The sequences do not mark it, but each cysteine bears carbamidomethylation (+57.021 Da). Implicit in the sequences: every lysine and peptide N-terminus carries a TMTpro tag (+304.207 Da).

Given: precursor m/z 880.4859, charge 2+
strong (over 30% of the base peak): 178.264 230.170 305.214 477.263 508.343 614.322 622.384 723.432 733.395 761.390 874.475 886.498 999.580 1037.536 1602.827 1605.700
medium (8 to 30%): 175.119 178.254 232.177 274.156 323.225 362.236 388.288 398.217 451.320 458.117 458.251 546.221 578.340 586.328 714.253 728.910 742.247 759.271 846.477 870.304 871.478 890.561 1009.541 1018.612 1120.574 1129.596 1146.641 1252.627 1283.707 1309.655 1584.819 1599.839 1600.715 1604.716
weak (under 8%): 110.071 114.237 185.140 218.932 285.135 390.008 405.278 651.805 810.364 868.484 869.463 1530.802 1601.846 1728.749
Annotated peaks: 451.32 (y(1)+ +K), 508.34 (y(2)+ +G), 622.38 (y(3)+ +N), 723.43 (y(4)+ +T), 886.50 (y(5)+ +Y), 999.58 (y(6)+ +L), 1146.64 (y(7)+ +F), 1283.71 (y(8)+ +H), 362.24 (b(1)+ +G), 477.26 (b(2)+ +D), 614.32 (b(3)+ +H), 761.39 (b(4)+ +F), 874.48 (b(5)+ +L), 1037.54 (b(6)+ +Y), 1252.63 (b(8)+ +TN), 1309.66 (b(9)+ +G), 868.48 (y(5)-H2O+), 869.46 (y(5)-NH3+), 1120.57 (b(7)-H2O+), 586.33 (a(3)+), 733.40 (a(4)+), 846.48 (a(5)+), 1009.54 (a(6)+), 871.48 (precursor-H2O++), 285.14 (int(HF)), 398.22 (int(HFL)), 110.07 (imm(H)), 305.21 (cleaved tag)
Peptide: GDHFLYTNGK
Chance of being right: 99%
Backbone bonds with an ion: 9 of 9; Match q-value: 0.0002; Source protein: WD repeat-containing protein 1 (Wdr1, O88342); Residues: 29-38; Protein's organism: Mus musculus; Measured neutral mass: 1758.957 Da; Order not fixed by the main ion series: none

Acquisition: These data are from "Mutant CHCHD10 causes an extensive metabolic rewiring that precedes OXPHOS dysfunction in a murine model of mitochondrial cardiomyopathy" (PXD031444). Sample origin: Mus musculus. The study asks how mutant CHCHD10 drives metabolic rewiring and the mitochondrial integrated stress response in the heart before bioenergetic failure. Heart tissue from CHCHD10 knock-in mutant mice and wild-type controls was profiled by proteomics. Recorded for this sample: material: heart. Peptides were produced with trypsin as the protease. Instrument: Orbitrap Fusion Lumos; fragmentation: HCD.